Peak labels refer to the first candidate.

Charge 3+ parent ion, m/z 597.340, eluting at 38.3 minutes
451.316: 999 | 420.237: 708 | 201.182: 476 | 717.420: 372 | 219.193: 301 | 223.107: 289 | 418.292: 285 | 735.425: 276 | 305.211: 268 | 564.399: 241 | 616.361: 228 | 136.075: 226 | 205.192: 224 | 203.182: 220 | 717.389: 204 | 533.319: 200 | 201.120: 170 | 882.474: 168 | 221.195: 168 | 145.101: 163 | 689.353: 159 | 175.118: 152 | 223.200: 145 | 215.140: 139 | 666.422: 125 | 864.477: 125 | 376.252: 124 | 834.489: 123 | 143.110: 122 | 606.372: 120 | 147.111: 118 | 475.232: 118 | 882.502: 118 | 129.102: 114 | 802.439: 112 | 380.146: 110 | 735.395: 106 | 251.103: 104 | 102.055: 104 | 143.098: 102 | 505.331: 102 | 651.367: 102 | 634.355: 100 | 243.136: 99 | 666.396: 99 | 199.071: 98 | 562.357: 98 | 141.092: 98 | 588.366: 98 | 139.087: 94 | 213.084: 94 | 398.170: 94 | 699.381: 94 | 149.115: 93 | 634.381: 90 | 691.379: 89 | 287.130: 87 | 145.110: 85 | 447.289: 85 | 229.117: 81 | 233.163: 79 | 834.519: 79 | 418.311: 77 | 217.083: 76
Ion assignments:
y1 +K[iTRAQ8plex]: 451.316
y3 +SQ: 666.396
b1 +[iTRAQ8plex]-D: 420.237
b2 +L: 533.319
b3 +T: 634.381
b4 +T: 735.425
b5 +F: 882.474
y2-NH3: 562.357
b3-H2O: 616.361
b4-H2O: 717.420
b5-H2O: 864.477
a2: 505.331
a3: 606.372
Imm-E: 102.055
whole tag: 305.211
Top candidate: [iTRAQ8plex]-DLTTFLESQK[iTRAQ8plex] (almost certain)
Theoretical neutral mass: 1789.0083 Da
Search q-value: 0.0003
Protein match: Serine/threonine-protein kinase TAO3 (TAOK3, A0ABI7Z9D4)
Position in protein: 544-553
Observed mass: 1788.998 Da

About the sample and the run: Source species: Felis catus. Recorded for this sample: time: 7 days post-infection. Enzymatic digestion was performed using trypsin. The instrument used was TripleTOF 5600.